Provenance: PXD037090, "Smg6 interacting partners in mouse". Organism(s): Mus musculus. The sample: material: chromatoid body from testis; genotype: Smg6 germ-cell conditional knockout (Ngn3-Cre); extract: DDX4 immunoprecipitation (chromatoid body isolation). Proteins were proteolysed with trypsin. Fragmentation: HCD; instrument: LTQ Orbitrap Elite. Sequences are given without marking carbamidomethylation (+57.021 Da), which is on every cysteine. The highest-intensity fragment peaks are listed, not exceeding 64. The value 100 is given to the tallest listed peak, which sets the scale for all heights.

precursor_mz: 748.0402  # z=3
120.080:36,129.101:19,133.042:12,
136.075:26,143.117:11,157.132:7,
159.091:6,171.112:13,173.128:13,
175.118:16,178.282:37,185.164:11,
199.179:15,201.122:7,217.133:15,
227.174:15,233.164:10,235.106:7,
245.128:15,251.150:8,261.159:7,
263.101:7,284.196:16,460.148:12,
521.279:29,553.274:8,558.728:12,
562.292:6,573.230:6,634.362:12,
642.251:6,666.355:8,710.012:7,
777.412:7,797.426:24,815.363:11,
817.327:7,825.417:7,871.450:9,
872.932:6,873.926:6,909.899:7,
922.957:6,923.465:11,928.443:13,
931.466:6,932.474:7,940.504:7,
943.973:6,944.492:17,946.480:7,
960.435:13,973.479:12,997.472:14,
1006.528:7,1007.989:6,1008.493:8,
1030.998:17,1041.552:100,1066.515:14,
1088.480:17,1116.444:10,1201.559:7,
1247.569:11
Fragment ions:
| m/z | ion |
|---|---|
| 175.118 | y1 +R |
| 634.362 | y5 |
| 797.426 | y6 +Y |
| 944.492 | y7 +F |
| 1041.552 | y8 +P |
| 521.279 | y8++ |
| 227.174 | b2 +IL |
| 815.363 | b7 |
| 928.443 | b8 +L |
| 1088.480 | b9 +C |
| 1201.559 | b10 +I |
| 199.179 | a2 |
| 217.133 | PF-CO internal |
| 245.128 | PF internal |
| 460.148 | PCSD internal |
| 573.230 | PCSDL internal |
| 120.080 | imm. F |
| 133.042 | imm. C(cam) |
| 136.075 | imm. Y |
Leading candidate: ILEPCSDLCIPFYNVVFR (very strong, 99%)
Chemical formula: C103H156N24O28S2; Error: +1.1 ppm; Protein: Piwi-like protein 2 (Piwil2, Q8CDG1); Measured neutral mass: 2241.099 Da